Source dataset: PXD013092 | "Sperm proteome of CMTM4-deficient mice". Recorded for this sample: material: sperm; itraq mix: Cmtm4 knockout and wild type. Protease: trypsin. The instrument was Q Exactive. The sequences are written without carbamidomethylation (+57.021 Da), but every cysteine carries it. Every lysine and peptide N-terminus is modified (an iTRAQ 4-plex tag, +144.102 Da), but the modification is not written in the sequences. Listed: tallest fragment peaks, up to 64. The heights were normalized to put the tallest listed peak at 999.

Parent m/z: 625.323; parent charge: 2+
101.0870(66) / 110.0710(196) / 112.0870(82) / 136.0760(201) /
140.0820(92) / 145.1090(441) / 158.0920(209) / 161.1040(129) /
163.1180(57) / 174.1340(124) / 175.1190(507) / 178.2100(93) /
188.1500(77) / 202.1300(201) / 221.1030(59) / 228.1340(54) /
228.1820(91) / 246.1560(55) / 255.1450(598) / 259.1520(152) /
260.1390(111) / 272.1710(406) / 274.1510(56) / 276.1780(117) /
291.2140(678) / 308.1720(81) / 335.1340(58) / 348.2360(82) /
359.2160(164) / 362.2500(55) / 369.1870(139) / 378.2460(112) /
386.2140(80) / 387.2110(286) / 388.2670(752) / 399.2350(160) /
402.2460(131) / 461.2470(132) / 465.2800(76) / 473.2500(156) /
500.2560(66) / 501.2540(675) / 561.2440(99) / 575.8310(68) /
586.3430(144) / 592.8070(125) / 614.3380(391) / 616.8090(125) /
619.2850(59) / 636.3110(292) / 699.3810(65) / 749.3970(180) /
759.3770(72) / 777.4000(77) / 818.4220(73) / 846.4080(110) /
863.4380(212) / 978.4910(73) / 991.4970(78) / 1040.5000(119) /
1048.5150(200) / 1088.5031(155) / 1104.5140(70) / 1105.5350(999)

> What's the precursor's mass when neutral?
Applying (m/z − 1.00728) × 2 yields 1248.631 Da.

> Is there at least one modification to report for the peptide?
No, there is none to report.

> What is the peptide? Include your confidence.
GGQNIYSNPR
Assignment confidence: 99%
Runners-up: none in contention

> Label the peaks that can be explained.
175.1190: y1, 272.1710: y2, 386.2140: y3, 473.2500: y4, 636.3110: y5, 749.3970: y6, 863.4380: y7, 991.4970: y8, 1048.5150: y9, 202.1300: b1, 259.1520: b2, 387.2110: b3, 501.2540: b4, 614.3380: b5, 777.4000: b6, 158.0920: y1-NH3, 255.1450: y2-NH3, 369.1870: y3-NH3, 619.2850: y5-NH3, 174.1340: a1, 359.2160: a3, 586.3430: a5, 616.8090: p-NH3 2+, 228.1340: int. NI, 112.0870: immonium R-NH3, 136.0760: immonium Y, 145.1090: tag ion

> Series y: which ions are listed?
y1, y2, y3, y4, y5, y6, y7, y8 and y9.